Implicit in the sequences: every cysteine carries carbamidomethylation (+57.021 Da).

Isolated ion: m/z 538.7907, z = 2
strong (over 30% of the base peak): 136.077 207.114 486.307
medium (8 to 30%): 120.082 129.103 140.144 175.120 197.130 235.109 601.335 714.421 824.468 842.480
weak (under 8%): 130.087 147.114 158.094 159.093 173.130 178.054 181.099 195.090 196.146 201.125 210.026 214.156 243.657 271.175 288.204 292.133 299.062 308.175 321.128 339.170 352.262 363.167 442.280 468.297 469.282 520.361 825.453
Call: AYQIDPTLR, secure, 99%
Formula: C48H77N13O15
Share of listed intensity explained: 70%
Organism: Homo sapiens
Order taken from the database: A1-Y2, P6-T7
Fragment ions:
136.077: immonium Y
158.094: y1-NH3
175.120: y1
207.114: a2
235.109: b2
243.657: y4²⁺
271.175: y2-NH3
288.204: y2
292.133: internal YQ
363.167: b3
468.297: y4-H2O
469.282: y4-NH3
486.307: y4
601.335: y5
714.421: y6
824.468: y7-H2O
825.453: y7-NH3
842.480: y7

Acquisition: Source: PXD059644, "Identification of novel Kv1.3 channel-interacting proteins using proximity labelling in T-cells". The origin of the sample is Homo sapiens. Sample conditions: strain: Jurkat clone E6-1; material: cells; medium: RPMI-1640 with 10% FBS. Enzyme: trypsin. Instrument | Q Exactive. Peaks come from MaxQuant's processed lists, in which most multiply charged fragments are given as 1+.